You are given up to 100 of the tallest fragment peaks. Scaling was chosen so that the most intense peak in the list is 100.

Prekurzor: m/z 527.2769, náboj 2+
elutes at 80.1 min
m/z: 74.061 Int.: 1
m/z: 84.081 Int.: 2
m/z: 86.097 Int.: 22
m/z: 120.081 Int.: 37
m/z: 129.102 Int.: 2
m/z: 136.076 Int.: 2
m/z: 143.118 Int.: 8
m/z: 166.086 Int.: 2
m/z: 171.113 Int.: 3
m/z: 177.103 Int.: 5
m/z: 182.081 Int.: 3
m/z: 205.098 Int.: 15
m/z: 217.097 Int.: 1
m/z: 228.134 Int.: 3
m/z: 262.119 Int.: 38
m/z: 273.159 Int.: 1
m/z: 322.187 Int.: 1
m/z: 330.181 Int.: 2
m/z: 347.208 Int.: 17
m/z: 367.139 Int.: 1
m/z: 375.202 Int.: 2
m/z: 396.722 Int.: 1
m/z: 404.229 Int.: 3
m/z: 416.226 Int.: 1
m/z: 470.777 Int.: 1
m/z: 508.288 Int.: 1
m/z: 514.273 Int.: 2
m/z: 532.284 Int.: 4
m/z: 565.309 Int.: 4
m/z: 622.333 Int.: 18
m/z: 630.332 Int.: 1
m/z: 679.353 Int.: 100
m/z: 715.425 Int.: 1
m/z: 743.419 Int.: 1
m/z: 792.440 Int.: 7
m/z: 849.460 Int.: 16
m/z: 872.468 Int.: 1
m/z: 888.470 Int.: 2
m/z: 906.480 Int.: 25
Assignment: FGGLGGGSVRF - firm, 99%
Mods: none
Formula: C48H72N14O13
Calculated mass: 1052.5403 Da
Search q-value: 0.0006
Source protein: Keratin, type I cytoskeletal 19 (KRT19, P08727)
Location: 15-25
Observed mass: 1052.539 Da
Order taken from the database: S8-V9
What each peak is: 679.353 = y7, 262.119 = b3, 120.081 = immonium F, 906.480 = y10, 86.097 = immonium L/I, 622.333 = y6, 347.208 = a4, 849.460 = y9, 205.098 = b2, 143.118 = int GL-CO, 792.440 = y8, 177.103 = a2, 565.309 = y5, 404.229 = y3-NH3, 171.113 = int GL, 228.134 = int GGL, 375.202 = b4, 888.470 = b10, 166.086 = y1, 508.288 = y4, 416.226 = y9-H2O++, 322.187 = y2, 396.722 = y8++

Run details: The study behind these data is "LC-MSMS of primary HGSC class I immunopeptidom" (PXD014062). Source species: Homo sapiens. Experimental condition: material: ovarian tumor tissue; clinical group: high-grade serous ovarian carcinoma; extract: MHC class I immunoprecipitated peptides (W6/32). Was there a digestion step? No, the peptides were measured without protease treatment. Instrument | Q Exactive HF.